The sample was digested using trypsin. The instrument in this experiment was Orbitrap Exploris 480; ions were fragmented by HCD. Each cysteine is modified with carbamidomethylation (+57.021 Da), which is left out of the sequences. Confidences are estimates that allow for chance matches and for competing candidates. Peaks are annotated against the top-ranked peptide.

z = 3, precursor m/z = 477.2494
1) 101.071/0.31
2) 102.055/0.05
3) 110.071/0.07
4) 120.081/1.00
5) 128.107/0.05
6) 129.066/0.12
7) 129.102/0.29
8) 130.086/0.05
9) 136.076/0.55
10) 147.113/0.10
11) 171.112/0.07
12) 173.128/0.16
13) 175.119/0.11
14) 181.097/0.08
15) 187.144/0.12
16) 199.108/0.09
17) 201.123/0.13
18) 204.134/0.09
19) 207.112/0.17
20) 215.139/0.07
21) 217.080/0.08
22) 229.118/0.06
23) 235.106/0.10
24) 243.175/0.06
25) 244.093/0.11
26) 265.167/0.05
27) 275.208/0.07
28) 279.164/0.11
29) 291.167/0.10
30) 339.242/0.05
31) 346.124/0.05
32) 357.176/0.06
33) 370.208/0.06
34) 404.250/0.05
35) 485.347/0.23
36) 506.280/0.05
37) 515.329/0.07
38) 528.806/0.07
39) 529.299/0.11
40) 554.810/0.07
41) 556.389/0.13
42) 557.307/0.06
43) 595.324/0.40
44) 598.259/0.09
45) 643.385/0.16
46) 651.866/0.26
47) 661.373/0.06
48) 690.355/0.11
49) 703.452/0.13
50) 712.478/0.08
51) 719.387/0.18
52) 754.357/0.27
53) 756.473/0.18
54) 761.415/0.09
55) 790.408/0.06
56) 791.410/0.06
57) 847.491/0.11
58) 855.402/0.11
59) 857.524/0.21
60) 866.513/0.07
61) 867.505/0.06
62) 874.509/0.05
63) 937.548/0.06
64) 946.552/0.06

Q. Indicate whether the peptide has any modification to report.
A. None.

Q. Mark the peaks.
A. 102.055 immonium E, 120.081 immonium F, 129.102 y1-H2O, 130.086 y1-NH3, 136.076 immonium Y, 147.113 y1, 207.112 a2, 235.106 b2, 243.175 y4^2, 275.208 y2, 346.124 int. SEE, 485.347 y4, 556.389 y5, 703.452 y6, 866.513 y7, 937.548 y8

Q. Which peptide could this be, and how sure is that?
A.
1. FSEEAYFAPLKK (0.99)
Probable co-eluting peptide: GAIDQVKSDILSGK (3+), giving 129.066 b2, 204.134 y2, 291.167 y3, 357.176 b4, 404.250 y4, 847.491 y8, 946.552 y9